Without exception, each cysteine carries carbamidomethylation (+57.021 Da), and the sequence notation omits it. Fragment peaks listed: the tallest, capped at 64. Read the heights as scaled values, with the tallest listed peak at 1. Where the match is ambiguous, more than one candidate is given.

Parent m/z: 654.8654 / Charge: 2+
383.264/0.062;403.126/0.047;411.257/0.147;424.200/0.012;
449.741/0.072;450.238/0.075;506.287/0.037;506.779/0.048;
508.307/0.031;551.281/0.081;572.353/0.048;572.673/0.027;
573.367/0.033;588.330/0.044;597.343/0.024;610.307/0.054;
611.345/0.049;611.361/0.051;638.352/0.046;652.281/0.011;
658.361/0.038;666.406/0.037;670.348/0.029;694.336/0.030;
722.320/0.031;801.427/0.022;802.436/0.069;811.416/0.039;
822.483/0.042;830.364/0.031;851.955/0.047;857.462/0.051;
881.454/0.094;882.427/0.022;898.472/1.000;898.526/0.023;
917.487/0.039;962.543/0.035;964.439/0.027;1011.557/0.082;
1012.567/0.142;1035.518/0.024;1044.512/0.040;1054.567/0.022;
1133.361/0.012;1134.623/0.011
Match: SPILPNDIGINR, 0.99
Formula: C57H97N17O18
Precursor error: -2.7 ppm
Matched intensity: 55%
Measured neutral mass: 1307.716 Da
Peak assignments:
- 572.353: y5
- 801.427: y7
- 898.472: y8
- 449.741: y8²⁺
- 1011.557: y9
- 506.287: y9²⁺
- 611.345: y11²⁺
- 411.257: b4
- 508.307: b5
- 1134.623: b11
- 670.348: y6-NH3
- 881.454: y8-NH3
- 383.264: a4

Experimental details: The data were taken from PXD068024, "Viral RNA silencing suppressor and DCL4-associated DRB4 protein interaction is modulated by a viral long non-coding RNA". Source organism: Nicotiana benthamiana. Sample details: material: leaf; treatment: TurboID-EYFP-p14 (bait); extract: streptavidin enrichment of biotinylated proteins; dose: 200 µM biotin; time: 40 h post-infiltration plus 6 h biotin; method: timsTOF Pro 2, DDA. The sample was digested using trypsin.